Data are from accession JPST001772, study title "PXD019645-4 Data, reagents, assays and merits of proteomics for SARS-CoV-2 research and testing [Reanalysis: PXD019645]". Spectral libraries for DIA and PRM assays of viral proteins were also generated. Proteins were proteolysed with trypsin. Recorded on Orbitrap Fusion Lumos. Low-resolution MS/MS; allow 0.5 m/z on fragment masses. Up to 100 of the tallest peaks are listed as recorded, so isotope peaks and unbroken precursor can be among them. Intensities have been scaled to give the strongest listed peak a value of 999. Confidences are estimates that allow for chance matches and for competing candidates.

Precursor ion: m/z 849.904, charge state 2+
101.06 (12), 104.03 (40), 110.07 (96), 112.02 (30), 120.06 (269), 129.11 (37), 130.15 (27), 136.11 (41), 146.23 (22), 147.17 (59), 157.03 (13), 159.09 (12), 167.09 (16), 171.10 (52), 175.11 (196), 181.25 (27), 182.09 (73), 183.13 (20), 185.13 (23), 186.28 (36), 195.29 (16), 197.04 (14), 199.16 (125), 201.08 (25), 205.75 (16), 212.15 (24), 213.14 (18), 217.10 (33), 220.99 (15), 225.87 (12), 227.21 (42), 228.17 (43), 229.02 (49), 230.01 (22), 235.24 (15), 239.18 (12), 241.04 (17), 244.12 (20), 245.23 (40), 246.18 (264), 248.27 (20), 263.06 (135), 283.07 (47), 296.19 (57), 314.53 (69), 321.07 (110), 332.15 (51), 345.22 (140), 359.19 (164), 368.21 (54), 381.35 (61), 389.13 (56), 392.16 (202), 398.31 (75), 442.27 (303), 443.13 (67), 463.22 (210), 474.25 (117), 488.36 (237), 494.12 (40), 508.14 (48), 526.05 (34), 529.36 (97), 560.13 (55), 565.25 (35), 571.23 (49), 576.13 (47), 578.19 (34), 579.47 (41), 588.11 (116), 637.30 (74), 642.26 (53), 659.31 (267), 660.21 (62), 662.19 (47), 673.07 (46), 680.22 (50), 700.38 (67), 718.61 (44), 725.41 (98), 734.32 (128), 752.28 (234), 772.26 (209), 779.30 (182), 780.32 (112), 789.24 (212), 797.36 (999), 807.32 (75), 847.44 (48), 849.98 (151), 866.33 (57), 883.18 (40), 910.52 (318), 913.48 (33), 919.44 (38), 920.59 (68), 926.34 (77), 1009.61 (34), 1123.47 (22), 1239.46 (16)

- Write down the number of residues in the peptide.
  Residue count: 14.

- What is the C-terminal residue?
  Lysine, written K.

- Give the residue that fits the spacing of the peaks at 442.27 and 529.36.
  Subtraction gives 87.09, which matches the residue mass of serine (S) (87.03).

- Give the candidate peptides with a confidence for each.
  [Acetyl]-MFYGTHFIMSPPTK, probability 99%

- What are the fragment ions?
  y4 (442.27); imm. F (120.06); b6 (779.30); y3 (345.22); b6 M+1 (780.32); b2 (321.07); y5 (529.36); imm. H (110.07); b7 (926.34); y8 (920.59); y4 M+1 (443.13); y1 (147.17); imm. Y (136.11); imm. M (104.03); y1-18 (129.11)

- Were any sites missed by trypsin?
  No missed cleavages.